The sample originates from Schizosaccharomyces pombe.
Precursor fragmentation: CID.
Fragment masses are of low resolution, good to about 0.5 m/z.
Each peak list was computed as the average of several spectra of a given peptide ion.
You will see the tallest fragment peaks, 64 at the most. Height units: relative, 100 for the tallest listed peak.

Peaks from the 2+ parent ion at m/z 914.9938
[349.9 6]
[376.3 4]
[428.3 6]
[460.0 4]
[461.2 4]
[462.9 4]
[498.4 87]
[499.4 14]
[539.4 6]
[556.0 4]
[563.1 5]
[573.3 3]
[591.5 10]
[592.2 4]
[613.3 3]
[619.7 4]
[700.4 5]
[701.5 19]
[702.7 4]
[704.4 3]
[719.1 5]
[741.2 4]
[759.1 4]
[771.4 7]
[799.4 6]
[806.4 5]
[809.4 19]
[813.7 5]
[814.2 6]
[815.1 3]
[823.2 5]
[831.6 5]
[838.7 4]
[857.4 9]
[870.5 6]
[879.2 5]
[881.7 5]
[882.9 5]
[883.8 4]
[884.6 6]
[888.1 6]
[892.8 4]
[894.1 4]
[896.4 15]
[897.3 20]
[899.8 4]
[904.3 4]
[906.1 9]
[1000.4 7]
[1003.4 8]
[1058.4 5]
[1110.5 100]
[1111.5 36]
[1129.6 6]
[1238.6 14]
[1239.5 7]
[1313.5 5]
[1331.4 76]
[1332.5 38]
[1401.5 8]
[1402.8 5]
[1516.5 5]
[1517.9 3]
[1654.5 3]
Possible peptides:
- ALQDYKPELASDPIIR, 99%
Chemical formula: C82H133N21O26
Intensity explained: 66%
Bonds covered: 9 of 15
Species: Schizosaccharomyces pombe
Labelled peaks: y10 (1110.5), y4 (498.4), b12 (1331.4), b12 M+1 (1332.5), y10 M+1 (1111.5), y12²⁺ or b6-H2O (701.5), y11 (1238.6), y4 M+1 (499.4), b5 (591.5), parent-H2O²⁺ (906.1), y11 M+1 (1239.5), y7 (771.4), b10 (1129.6), y8 (884.6), b4 (428.3), b7-NH3 (799.4), y6 (700.4), b9 (1058.4), b12-H2O (1313.5), y10²⁺ (556.0), y13²⁺ (759.1), b5-H2O (573.3), y5 (613.3)